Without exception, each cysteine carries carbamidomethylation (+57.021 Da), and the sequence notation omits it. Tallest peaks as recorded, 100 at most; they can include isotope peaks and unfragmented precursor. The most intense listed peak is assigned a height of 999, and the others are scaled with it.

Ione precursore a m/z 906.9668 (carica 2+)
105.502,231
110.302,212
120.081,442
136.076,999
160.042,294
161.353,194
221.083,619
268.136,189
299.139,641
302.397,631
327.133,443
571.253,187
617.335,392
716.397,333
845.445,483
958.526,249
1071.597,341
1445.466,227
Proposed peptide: YYLNGMLLEVNGGTLR
Confidence: fairly high
Modifications: none | Formula: C81H129N21O24S | Monoisotopic mass: 1811.9240 Da | Error: -2.7 ppm | Explained intensity: 55% | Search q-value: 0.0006 | Precursor neutral mass: 1811.919 Da | Residues the ladder does not order: L3-M6, N11-R16
Explained peaks:
imm(Y) 136.076
a_2 299.139
y_8 845.445
b_2 327.133
y_6 617.335
y_10 1071.597
y_7 716.397
y_9 958.526

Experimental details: The digesting enzyme was trypsin. The instrument was Orbitrap Fusion. Multiply charged fragments may be listed at their singly charged m/z, since the data were charge-deconvoluted.